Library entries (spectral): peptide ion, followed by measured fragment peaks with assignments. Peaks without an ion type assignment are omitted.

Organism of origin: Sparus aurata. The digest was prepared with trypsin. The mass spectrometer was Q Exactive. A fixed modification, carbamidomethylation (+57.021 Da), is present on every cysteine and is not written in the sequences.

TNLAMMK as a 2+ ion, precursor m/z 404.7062
74.061 1.00 <a1>;
86.097 0.76 <immonium L/I>;
147.113 0.50 <y1>;
129.102 0.38 <y1-H2O>;
84.081 0.33 <immonium K-NH3>;
104.053 0.33 <immonium M>;
216.097 0.32 <b2>;
278.152 0.31 <y2>;
130.086 0.28 <y1-NH3>;
480.230 0.18 <y4>;
409.192 0.14 <y3>;
593.311 0.13 <y5>
Chance of being right: 90%

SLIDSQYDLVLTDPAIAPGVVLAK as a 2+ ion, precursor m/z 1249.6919
683.444 1.00 <y7>;
1035.656 0.96 <y11>;
754.480 0.56 <y8>;
1364.812 0.46 <y14>;
1251.730 0.32 <y13>;
1463.869 0.21 <y15>;
1151.682 0.17 <y12 M+1>;
1134.565 0.17 <b10>;
1150.681 0.17 <y12>;
430.302 0.17 <y4>;
537.338 0.16 <int(PGVVLA)>;
429.234 0.15 <b4>;
201.123 0.15 <b2>;
922.411 0.14 <b8>;
353.217 0.14 <int(PAIA)>;
466.302 0.13 <int(PGVVL)>;
331.234 0.12 <y3>;
904.404 0.12 <b8-H2O>;
173.128 0.10 <a2>;
807.385 0.10 <b7>;
1855.055 0.09 <y18>;
331.123 0.08 <int(DSQ)>;
1035.496 0.08 <b9>;
494.189 0.08 <int(DSQY)>;
1116.557 0.07 <b10-H2O>;
254.149 0.07 <int(PGV)>;
229.118 0.07 <int(ID)>;
1691.994 0.06 <y17>
Chance of being right: 99%

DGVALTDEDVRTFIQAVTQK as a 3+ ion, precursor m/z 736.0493
272.124 1.00 <b3>;
376.218 0.57 <y3>;
875.950 0.51 <y15(2+)>;
932.496 0.43 <y16(2+)>;
968.008 0.41 <y17(2+)>;
343.161 0.38 <b4>;
244.129 0.37 <a3>;
645.879 0.26 <y11(2+)>;
173.056 0.22 <b2>;
230.113 0.21 <int(TQ)>;
258.145 0.18 <y2-NH3>;
959.011 0.18 <y17-H2O(2+)>;
157.133 0.17 <int(AL-CO)>;
546.323 0.16 <y5>;
275.171 0.16 <y2>;
825.428 0.15 <y14(2+)>;
1290.761 0.15 <y11>;
475.287 0.14 <y4>;
185.128 0.11 <int(AL)>;
674.384 0.10 <y6>;
228.134 0.10 <int(GVA)>
Chance of being right: 99%